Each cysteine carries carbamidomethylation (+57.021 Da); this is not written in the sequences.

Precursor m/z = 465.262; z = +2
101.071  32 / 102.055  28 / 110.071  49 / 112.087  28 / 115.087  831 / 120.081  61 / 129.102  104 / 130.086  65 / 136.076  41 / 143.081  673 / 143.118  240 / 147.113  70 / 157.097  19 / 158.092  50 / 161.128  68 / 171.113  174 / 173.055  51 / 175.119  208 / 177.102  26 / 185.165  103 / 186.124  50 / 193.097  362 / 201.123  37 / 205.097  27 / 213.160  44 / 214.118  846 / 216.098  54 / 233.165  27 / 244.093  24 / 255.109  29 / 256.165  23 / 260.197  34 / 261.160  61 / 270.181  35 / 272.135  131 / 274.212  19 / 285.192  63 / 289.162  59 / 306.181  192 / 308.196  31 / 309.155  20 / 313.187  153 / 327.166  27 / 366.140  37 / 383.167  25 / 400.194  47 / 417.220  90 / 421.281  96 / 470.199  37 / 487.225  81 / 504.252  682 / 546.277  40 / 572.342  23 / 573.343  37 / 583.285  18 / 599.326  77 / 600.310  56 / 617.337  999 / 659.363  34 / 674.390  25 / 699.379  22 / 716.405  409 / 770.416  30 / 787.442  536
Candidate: (+43.01)-VAVLSQNR
Conf.: very high
Alternatives: none found
PTMs: carbamylation on the N-terminus; Calculated monoisotopic mass: 928.5090 Da; Bond coverage: 7 of 7; Protein: Acetyl-CoA acetyltransferase, cytosolic (ACAT2, Q9BWD1); Position in protein: 181-188; Precursor neutral mass: 928.509 Da
Assignments:
- 617.337: y5
- 214.118: b2
- 115.087: a1
- 504.252: y4
- 143.081: b1
- 787.442: y7
- 716.405: y6
- 143.118: int. AV-CO
- 175.119: y1
- 171.113: int. AV
- 313.187: b3
- 272.135: y2-NH3
- 185.165: int. VL-CO
- 417.220: y3
- 487.225: y4-NH3
- 599.326: y5-H2O
- 285.192: a3
- 289.162: y2
- 600.310: y5-NH3
- 216.098: int. SQ
- 186.124: a2
- 158.092: y1-NH3
- 400.194: y3-NH3
- 213.160: int. VL
- 201.123: int. LS
- 101.071: imm. Q
- 770.416: y7-NH3
- 112.087: imm. R-NH3
- 699.379: y6-NH3

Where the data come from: Organism(s): Homo sapiens. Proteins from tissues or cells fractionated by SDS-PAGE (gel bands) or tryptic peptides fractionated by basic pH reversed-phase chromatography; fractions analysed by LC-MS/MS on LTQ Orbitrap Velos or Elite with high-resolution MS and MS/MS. Recorded for this sample: clinical group: histologically normal; time: adult; material: CD4+ T cells; extract: basic reversed-phase peptide fractionation; method: basic reversed-phase fractionation, LTQ Orbitrap Velos; fraction: 05. Cleavage enzyme: trypsin. Fragmentation by HCD.